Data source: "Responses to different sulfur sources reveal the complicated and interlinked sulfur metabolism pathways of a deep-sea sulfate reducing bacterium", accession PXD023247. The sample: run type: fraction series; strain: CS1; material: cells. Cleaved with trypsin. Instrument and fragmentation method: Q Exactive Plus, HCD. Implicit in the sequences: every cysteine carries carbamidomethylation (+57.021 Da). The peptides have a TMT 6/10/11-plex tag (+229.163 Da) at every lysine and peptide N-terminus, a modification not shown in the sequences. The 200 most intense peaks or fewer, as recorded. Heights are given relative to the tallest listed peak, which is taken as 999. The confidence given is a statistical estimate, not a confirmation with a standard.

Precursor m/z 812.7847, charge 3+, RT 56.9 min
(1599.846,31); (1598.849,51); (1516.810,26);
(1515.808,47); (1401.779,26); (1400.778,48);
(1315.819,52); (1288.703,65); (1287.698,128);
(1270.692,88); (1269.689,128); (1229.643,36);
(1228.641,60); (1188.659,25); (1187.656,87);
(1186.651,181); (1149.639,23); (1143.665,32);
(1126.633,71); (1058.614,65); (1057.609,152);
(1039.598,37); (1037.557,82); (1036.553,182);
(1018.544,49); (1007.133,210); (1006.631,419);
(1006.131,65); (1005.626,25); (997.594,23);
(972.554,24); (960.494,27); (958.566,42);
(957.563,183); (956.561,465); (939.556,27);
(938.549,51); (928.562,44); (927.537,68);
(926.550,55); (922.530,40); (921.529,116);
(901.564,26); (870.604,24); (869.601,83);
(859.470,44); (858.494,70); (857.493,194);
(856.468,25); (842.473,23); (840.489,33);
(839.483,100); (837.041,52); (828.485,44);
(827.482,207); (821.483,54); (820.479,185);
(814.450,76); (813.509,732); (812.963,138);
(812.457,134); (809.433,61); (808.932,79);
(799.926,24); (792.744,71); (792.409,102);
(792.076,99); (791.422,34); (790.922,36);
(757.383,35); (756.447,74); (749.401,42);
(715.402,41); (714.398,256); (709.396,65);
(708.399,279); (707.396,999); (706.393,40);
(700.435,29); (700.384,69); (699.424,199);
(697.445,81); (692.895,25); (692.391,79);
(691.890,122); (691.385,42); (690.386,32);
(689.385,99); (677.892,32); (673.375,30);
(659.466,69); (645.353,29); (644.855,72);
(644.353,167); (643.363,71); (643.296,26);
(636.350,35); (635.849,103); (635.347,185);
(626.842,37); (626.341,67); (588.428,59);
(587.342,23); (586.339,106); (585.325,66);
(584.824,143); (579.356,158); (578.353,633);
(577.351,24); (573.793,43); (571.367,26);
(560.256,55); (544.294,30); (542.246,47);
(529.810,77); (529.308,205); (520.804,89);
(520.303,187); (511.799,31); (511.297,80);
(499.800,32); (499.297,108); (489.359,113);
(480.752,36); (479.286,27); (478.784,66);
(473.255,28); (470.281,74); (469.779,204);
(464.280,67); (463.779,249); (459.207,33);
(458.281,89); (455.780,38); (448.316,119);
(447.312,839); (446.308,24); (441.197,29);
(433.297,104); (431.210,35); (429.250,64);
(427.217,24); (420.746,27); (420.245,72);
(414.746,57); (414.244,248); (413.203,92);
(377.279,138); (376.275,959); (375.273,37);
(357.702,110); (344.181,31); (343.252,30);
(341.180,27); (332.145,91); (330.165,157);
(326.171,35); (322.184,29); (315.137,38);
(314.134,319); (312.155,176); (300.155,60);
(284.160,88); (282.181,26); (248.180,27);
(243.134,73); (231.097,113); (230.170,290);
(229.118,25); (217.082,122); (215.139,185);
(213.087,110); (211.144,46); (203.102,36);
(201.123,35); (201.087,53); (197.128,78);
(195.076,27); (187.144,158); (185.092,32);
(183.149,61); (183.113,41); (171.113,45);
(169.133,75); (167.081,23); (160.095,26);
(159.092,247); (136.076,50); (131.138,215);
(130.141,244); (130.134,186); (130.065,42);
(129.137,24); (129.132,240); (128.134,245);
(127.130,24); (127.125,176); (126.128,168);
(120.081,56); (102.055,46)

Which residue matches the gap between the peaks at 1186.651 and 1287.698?
Gap: 101.047 | Match: threonine (T) | Residue mass: 101.048

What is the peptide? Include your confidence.
LN[+0.9840]QIGTVTETLDTIEMAK
ID confidence: high, 95%

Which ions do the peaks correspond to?
y1 376.275, y2 447.312, y3 578.353, y4 707.396, y5 820.479, y6 921.529, y7 1036.553, y8 1149.639, b1 343.252, b2 458.281, b3 586.339, b4 699.424, b5 756.447, b6 857.493, b7 956.561, b8 1057.609, b9 1186.651, b10 1287.698, b11 1400.778, b12 1515.808, y4-H2O 689.385, y7-H2O 1018.544, b6-H2O 839.483, b7-H2O 938.549, b8-H2O 1039.598, b10-H2O 1269.689, b13-H2O 1598.849, a7 928.562, int IG 171.113, int TV-H2O 183.113, int TL-CO 187.144, int TL-H2O 197.128, int TV 201.123, int TE-CO 203.102, int TE-H2O 213.087, int TL 215.139, int DT 217.082, int LD 229.118, int TE 231.097, int IE 243.134, int VTE-H2O 312.155, int TET-H2O 314.134, int ETL-H2O 326.171, int VTE 330.165, int TET 332.145, int ETL 344.181, int ETLD 459.207, E immonium 102.055, tag ion 230.170, tag reporter 126.128, tag reporter 127.125, tag reporter 127.130, tag reporter 128.134, tag reporter 129.132, tag reporter 129.137, tag reporter 130.134, tag reporter 130.141, tag reporter 131.138, int TET-H2O isotope 315.137, y1 isotope 377.279, y2 isotope 448.316, y3 isotope 579.356, b3 isotope 587.342, y4-H2O isotope 690.386, y4 isotope 708.399, y4 2nd isotope 709.396, y5 isotope 821.483, b6-H2O isotope 840.489, b6 isotope 858.494, y6 isotope 922.530, b7-H2O isotope 939.556, b7 isotope 957.563, b7 2nd isotope 958.566, y7 isotope 1037.557, b8 isotope 1058.614, b9 isotope 1187.656, b9 2nd isotope 1188.659, b10-H2O isotope 1270.692, b10 isotope 1288.703, b11 isotope 1401.779, b12 isotope 1516.810, b13-H2O isotope 1599.846

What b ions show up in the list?
b1, b2, b3, b4, b5, b6, b7, b8, b9, b10, b11 and b12.